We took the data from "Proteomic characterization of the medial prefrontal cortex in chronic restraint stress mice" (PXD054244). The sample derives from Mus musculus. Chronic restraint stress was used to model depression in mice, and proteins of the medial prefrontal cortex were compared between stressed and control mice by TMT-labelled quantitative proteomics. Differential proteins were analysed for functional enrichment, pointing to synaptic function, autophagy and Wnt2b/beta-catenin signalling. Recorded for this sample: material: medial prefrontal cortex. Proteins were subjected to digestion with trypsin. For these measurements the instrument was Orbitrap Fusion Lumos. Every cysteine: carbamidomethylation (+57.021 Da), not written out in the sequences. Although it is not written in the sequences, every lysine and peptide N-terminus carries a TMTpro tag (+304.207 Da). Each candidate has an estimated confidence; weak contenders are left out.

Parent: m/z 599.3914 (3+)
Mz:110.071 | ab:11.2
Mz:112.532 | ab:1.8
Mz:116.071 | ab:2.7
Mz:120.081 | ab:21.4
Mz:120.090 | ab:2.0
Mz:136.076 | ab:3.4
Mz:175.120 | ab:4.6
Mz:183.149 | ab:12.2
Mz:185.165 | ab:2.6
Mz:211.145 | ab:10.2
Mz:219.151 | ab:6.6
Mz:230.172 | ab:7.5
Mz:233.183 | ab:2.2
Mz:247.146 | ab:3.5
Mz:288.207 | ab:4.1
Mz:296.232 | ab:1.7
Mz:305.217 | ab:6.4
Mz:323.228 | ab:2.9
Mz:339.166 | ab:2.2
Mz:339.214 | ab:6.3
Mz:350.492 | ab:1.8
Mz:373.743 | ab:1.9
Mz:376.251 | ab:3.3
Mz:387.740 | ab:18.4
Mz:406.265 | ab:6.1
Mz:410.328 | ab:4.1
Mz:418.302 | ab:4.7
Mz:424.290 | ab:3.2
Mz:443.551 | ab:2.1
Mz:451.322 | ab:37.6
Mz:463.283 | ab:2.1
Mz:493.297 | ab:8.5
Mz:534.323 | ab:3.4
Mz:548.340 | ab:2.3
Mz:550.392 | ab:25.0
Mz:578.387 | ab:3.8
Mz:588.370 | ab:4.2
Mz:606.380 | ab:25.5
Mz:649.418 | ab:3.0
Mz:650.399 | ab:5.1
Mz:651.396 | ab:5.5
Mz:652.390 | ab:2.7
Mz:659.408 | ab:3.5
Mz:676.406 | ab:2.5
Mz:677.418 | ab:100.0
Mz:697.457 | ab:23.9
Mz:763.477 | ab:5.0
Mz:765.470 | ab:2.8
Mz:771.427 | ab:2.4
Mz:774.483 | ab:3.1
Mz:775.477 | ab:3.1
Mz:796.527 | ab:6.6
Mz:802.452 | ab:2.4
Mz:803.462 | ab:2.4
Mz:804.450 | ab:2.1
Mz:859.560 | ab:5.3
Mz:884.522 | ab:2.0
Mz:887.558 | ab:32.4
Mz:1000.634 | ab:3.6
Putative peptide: TSLAPIIVFVK (confidence 0.99)
Bond coverage: 10 of 10 | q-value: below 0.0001 | Species: Mus musculus | Measured neutral mass: 1795.152 Da
Fragment annotation:
b(4)	677.418
y(1)	451.322
b(6)	887.558
b(3)	606.380
y(2)	550.392
y(3)	697.457
imm(F)	120.081
int PI-CO	183.149
int PI	211.145
b(2)	493.297
y(4)	796.527
int VF-CO	219.151
intact tag	305.217
b(1)	406.265
a(6)	859.560
b(3)-H2O	588.370
a(3)	578.387
b(7)	1000.634
int VF	247.146
b(4)-H2O	659.408
b(5)	774.483